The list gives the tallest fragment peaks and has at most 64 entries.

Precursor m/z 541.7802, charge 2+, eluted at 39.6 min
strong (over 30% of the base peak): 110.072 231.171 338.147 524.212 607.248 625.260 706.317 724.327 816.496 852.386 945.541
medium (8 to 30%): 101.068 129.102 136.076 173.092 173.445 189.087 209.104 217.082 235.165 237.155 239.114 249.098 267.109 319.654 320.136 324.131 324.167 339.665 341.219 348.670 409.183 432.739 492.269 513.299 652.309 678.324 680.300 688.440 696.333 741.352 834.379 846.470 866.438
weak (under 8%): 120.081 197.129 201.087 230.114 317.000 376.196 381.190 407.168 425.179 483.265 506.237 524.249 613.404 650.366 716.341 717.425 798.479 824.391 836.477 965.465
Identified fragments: 625.260 b6 | 706.317 b7-H2O | 852.386 b8 | 724.327 b7 | 110.072 H immonium | 607.248 b6-H2O | 338.147 b3 | 231.171 y2 | 524.212 b5 | 409.183 b4 | 267.109 internal-EH | 834.379 b8-H2O | 239.114 internal-EH-CO | 696.333 a7 | 189.087 internal-DT-CO | 320.136 b3-H2O | 324.131 internal-HAD | 209.104 internal-HA | 249.098 internal-EH-H2O | 341.219 y3-H2O | 217.082 internal-DT | 173.092 a2 | 201.087 b2 | 824.391 a8 | 425.179 internal-HADT | 965.465 b9 | 381.190 a4
Leading candidate: AEHADTVQLV
Estimated probability: 99%
Modifications: none | Elemental formula: C46H75N13O17 | Precursor error: +5.0 ppm | Bonds covered: 8 of 9 | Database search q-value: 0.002 | Protein: Gamma-tubulin complex component 2 (TUBGCP2, Q9BSJ2) | Residues: 806-815 | Species: Homo sapiens | Neutral mass: 1081.546 Da

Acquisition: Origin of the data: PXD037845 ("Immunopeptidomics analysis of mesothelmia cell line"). The sample derives from Homo sapiens. Digestion enzyme: none used. The instrument used was Orbitrap Fusion.